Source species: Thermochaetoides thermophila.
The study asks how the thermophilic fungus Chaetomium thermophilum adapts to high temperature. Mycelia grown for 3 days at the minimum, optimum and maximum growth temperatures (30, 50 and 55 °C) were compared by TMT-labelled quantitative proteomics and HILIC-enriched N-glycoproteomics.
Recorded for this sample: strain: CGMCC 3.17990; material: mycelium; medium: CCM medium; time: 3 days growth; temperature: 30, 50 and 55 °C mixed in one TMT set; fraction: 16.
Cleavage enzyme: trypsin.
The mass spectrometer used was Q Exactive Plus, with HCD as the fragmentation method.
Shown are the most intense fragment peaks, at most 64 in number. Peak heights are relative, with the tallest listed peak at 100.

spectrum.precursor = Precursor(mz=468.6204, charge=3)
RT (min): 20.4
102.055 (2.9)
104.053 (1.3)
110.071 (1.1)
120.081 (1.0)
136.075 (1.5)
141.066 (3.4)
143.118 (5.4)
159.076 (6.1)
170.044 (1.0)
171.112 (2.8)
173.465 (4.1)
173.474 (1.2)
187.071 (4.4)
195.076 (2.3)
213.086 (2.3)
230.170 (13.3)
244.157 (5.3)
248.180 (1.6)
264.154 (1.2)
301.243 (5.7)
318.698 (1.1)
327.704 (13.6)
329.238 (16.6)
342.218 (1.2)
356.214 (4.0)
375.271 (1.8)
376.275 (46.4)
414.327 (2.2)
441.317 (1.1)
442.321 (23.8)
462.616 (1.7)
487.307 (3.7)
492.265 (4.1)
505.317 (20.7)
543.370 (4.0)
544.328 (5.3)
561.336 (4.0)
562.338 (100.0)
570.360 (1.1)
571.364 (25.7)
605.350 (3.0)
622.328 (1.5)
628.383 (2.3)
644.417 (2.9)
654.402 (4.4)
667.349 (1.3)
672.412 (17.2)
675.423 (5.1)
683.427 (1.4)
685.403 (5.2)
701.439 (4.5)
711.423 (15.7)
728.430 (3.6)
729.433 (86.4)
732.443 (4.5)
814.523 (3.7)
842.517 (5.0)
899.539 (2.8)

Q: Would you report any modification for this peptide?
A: Yes. What should be reported: a TMT 6/10/11-plex tag on the N-terminus and a TMT 6/10/11-plex tag on K9.

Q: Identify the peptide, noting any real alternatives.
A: [+229.1629]-VIETGLGEK[+229.1629]
Estimated probability: 0.99

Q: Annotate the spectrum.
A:
102.055  imm E
141.066  int(TG-H2O)
143.118  int(GL-CO)
159.076  int(TG)
171.112  int(GL)
187.071  int(GE)
230.170  intact tag
244.157  y(2)-H2O++
301.243  a(1)
329.238  b(1)
376.275  y(1)
414.327  a(2)
442.321  b(2)
462.616  precursor-H2O+++
487.307  y(2)-H2O
505.317  y(2)
543.370  a(3)
544.328  y(3)-H2O
562.338  y(3)
571.364  b(3)
644.417  a(4)
654.402  b(4)-H2O
672.412  b(4)
675.423  y(4)
701.439  a(5)
711.423  b(5)-H2O
729.433  b(5)
732.443  y(5)
814.523  a(6)
842.517  b(6)
899.539  b(7)

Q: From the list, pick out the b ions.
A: b1, b2, b3, b4, b5, b6 and b7.